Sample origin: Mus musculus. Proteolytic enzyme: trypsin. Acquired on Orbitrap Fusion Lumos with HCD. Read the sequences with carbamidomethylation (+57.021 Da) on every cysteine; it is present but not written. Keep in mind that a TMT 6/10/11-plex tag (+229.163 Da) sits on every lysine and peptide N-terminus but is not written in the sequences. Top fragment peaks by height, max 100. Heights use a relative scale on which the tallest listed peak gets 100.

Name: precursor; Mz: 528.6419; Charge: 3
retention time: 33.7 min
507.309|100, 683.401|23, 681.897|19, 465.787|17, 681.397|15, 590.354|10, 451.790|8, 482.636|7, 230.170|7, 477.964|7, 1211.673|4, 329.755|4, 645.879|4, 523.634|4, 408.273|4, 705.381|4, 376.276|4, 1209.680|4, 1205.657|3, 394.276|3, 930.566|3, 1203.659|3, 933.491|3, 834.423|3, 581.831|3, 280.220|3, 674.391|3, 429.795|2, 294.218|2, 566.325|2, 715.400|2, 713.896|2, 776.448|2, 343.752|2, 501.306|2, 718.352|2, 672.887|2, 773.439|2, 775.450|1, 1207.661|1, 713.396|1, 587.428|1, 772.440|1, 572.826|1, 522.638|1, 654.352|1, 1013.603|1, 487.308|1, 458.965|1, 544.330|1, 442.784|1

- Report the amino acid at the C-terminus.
  K = lysine.

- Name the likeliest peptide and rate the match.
  KVEDM(ox)MK
Conf.: fairly high, 85%
Alternative assignments: KVEDMM(ox)K, very low, 10%

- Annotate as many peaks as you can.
  507.309 (precursor-CH4SO^3+); 465.787 (b4^2+); 590.354 (y3-CH4SO); 230.170 (tag ion); 408.273 (b3^2+); 705.381 (y4-CH4SO); 376.276 (y1); 930.566 (b4); 933.491 (y6-CH4SO); 834.423 (y5-CH4SO); 294.218 (b1^2+); 343.752 (b2^2+); 587.428 (b1); 522.638 (precursor-H2O^3+); 654.352 (y3); 1013.603 (b5-CH4SO)

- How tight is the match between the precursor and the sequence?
  Error +0.5 ppm vs. calculated m/z 528.6417.

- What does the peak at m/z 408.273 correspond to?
  m/z: 408.273 | Ion: b3^2+ | Description: the first 3 residues (KVE), charge 2+

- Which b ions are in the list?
  b1, b2, b3 and b4.

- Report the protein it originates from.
  Elongation factor 2 (Eef2, P58252), residues 252 to 258.